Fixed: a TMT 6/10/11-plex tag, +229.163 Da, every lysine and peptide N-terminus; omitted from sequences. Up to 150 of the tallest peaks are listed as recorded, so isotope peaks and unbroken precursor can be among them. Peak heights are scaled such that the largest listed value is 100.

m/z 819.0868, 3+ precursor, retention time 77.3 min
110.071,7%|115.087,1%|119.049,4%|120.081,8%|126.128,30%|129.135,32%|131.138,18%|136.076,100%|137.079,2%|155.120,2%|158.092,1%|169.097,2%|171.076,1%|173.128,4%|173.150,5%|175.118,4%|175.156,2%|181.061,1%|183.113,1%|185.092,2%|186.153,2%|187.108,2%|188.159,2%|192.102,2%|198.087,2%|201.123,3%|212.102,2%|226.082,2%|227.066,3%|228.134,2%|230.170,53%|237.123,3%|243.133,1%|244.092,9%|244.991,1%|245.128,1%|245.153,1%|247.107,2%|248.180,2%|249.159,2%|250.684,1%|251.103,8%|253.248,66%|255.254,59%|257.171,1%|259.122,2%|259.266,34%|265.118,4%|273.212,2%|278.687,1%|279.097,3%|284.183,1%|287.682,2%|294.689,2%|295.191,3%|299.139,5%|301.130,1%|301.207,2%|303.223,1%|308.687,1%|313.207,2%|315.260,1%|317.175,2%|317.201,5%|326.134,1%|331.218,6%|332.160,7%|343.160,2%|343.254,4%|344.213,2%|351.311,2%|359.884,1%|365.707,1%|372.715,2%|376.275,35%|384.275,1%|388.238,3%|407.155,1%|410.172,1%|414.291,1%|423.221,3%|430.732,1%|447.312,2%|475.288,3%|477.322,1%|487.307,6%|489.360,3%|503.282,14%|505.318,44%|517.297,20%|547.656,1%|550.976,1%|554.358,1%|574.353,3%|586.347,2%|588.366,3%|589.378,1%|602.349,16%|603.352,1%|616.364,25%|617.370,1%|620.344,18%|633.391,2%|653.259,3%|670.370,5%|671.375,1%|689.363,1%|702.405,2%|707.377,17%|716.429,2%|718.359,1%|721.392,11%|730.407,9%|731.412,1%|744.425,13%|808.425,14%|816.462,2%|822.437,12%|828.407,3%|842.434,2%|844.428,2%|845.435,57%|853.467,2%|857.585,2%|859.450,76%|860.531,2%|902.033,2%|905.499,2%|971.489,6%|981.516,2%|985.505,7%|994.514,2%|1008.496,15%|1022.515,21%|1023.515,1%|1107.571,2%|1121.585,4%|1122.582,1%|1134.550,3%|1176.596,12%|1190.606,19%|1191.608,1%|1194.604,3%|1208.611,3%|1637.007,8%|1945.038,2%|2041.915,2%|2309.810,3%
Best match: TWVQDYVSLYYTSDEK (99%)
Mods: only the fixed ones; Calculated mass: 2454.2361 Da; Precursor mass error: +1.0 ppm; Matched intensity: 55%; Cleavages seen: 15 of 15; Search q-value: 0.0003; Observed mass: 2454.239 Da
Identified fragments: 126.13 [tag reporter]; 129.14 [tag reporter]; 131.14 [tag reporter]; 136.08 [Imm-Y]; 137.08 [Imm-Y 13C]; 169.10 [int. VS-18]; 173.13 [int. SL-28]; 183.11 [int. SL-18]; 187.11 [int. VS]; 201.12 [int. SL]; 228.13 [int. VQ]; 230.17 [cleaved tag]; 237.12 [int. YT-28]; 244.09 [int. QD]; 247.11 [int. YT-18]; 251.10 [int. DY-28]; 265.12 [int. YT]; 279.10 [int. DY]; 303.22 [a1]; 331.22 [b1]; 343.16 [int. VQD]; 376.28 [y1]; 407.16 [int. QDY]; 487.31 [y2-18]; 505.32 [y2]; 517.30 [b2]; 588.37 [a3]; 616.36 [b3]; 617.37 [b3 13C]; 620.34 [y3]; 689.36 [y4-18]; 707.38 [y4]; 716.43 [a4]; 744.43 [b4]; 808.43 [y5]; 859.45 [b5]; 971.49 [y6]; 994.51 [a6]; 1022.52 [b6]; 1023.52 [b6 13C]; 1121.59 [b7]; 1122.58 [b7 13C]; 1134.55 [y7]; 1190.61 [b8-18]; 1191.61 [b8-18 13C]; 1208.61 [b8]

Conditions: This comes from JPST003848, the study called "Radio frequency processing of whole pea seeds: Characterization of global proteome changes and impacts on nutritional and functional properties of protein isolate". Species sampled: Lathyrus oleraceus subsp. oleraceus. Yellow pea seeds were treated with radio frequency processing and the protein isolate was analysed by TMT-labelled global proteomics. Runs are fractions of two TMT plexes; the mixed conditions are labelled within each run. Recorded for this sample: material: seed protein isolate. Peptides were produced with trypsin as the protease. MS used: Q Exactive.